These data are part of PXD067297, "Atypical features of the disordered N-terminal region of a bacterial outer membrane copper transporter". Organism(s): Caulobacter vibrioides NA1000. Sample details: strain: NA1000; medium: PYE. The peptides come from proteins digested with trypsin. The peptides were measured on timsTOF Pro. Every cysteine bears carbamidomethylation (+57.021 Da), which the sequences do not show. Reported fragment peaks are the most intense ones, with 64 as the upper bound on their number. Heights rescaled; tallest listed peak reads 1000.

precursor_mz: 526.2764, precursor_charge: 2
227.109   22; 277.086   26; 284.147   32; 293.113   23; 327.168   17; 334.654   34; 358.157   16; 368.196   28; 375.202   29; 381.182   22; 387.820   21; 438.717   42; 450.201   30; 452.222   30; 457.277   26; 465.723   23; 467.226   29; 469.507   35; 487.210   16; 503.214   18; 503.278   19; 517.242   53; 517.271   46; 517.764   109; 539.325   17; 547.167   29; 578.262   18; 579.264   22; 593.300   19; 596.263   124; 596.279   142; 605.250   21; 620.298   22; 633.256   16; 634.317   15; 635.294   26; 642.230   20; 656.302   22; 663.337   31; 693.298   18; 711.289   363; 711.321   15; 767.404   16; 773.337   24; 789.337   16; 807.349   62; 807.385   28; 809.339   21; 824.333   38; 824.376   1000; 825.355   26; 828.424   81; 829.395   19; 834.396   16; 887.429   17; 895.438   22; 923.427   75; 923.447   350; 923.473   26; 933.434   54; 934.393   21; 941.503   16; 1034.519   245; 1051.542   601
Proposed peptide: KVLDEYER
Conf.: 99%
Calculated mass: 1050.5346 Da; Bond coverage: 5 of 7; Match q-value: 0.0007; Protein's organism: Caulobacter vibrioides; Residues the ladder does not order: Y6-R8
Ion assignments: 293.113 = int(EY) | 358.157 = int(LDE) | 450.201 = y3-17 | 467.226 = y3 | 517.271 = precursor-18^2 | 517.764 = precursor-17^2 | 578.262 = y4-18 | 596.263 = y4 | 711.289 = y5 | 807.349 = y6-17 | 824.376 = y6 | 923.447 = y7 | 1051.542 = precursor